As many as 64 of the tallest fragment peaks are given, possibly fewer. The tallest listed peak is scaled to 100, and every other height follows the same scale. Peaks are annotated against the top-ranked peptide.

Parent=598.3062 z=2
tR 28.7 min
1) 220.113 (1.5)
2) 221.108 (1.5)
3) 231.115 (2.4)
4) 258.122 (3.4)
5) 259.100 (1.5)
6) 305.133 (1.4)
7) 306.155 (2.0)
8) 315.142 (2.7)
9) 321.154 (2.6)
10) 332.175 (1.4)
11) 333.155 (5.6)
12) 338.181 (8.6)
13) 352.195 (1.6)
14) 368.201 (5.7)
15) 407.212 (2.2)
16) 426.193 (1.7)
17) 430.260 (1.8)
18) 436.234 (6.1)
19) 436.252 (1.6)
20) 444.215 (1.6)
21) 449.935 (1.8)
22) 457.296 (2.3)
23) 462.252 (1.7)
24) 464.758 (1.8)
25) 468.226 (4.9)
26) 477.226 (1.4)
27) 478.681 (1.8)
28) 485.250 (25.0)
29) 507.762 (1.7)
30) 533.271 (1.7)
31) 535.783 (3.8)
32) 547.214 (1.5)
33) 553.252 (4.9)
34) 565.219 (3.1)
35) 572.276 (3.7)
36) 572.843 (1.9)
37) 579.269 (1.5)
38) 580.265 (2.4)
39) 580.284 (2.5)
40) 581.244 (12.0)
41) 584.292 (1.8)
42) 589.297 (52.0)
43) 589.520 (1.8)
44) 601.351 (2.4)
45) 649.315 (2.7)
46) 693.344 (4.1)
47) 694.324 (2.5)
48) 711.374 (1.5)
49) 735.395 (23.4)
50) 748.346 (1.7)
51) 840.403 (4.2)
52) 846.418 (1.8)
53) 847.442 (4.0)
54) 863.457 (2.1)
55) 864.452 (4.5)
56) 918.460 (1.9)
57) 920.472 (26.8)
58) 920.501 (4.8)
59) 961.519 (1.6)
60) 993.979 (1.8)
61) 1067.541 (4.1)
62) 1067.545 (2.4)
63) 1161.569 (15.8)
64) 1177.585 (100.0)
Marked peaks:
589.297	parent-18^2
920.472	y7
485.250	y3
735.395	y5
581.244	b5-17
338.181	y2
368.201	y5^2
333.155	b3
468.226	y3-17
1067.541	y8
693.344	b6-18
258.122	b2-18
315.142	b3-18
321.154	y2-17
694.324	b6-17
580.265	b5-18
863.457	y6
846.418	y6-17
Likeliest peptide: QFGQHIFYR
Probability correct: 99%
Other possibilities: none close
Molecular formula: C57H78N16O13; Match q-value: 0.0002; Observed mass: 1194.598 Da; Residues the ladder does not order: H5-I6, Y8-R9

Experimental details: The sample originates from Caulobacter vibrioides NA1000. Sample conditions: strain: NA1000; material: whole cells. The enzyme used for digestion was trypsin. The instrument was timsTOF Pro.